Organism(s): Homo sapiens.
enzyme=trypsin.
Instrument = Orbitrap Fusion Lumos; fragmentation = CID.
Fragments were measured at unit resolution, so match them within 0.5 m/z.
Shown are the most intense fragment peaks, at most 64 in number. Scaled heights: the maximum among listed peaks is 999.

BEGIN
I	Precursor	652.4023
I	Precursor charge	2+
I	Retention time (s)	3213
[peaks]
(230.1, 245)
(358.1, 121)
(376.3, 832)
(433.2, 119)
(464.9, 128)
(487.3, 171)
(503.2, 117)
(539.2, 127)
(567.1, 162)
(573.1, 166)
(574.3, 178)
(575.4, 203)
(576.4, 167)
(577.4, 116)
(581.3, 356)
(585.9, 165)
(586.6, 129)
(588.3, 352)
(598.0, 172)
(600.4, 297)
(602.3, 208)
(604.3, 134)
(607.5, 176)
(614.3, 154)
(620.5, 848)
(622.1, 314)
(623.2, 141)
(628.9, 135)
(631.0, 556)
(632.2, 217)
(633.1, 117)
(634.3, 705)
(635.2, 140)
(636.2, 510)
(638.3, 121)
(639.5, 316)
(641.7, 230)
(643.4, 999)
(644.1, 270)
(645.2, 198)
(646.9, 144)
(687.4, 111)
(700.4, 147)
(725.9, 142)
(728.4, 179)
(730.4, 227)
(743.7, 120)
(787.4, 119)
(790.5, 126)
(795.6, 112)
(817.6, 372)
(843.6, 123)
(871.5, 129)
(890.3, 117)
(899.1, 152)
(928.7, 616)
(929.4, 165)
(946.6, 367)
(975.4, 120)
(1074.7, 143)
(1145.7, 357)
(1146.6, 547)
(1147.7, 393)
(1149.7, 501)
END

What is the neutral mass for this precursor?
Computed: 1302.790 Da. Method: (m/z − 1.00728) × 2.

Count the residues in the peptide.
The peptide has 7 residues.

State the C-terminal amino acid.
Lysine [K].

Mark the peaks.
{"b1": 358.1, "y1": 376.3, "b2": 487.3, "y3": 576.4, "b3": 600.4, "precursor-H2O^2": 643.4, "y4-NH3": 687.4, "a4": 700.4, "b4": 728.4, "y5": 817.6, "b6": 928.7, "y6": 946.6}

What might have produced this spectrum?
(tmt)-QELQSLK(tmt)
Certainty: 85%
Also possible: none found

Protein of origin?
Prominin-2 (PROM2, Q8N271), residues 583 to 589.

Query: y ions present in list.
y1, y3, y5 and y6.